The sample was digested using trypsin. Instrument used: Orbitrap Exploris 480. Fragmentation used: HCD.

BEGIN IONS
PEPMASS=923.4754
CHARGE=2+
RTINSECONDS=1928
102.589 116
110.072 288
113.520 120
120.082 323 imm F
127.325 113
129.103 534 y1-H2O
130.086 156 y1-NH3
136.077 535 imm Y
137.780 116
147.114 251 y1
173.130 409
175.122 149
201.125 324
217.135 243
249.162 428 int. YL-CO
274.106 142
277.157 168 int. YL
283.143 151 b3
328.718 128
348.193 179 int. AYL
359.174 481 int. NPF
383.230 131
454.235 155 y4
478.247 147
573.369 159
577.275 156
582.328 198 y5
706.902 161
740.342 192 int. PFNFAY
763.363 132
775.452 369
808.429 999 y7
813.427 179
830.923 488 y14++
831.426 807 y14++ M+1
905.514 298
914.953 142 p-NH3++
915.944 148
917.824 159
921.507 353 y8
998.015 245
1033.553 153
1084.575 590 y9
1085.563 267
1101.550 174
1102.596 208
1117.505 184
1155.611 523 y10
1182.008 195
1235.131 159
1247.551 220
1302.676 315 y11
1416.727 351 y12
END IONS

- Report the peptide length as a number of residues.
  Length: 16 residues.

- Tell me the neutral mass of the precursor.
  Taking the proton mass 1.00728 off the m/z and then multiplying by 2 gives 1844.936 Da.

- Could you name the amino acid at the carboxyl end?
  Lysine (K).

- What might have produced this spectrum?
  ANPFNFAYLPEKSGYK
Match confidence: high, 90%

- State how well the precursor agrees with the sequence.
  Against the calculated m/z of 923.4621, the error is +14.4 ppm.

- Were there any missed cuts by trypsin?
  Missed cleavage count: 1; located after K12.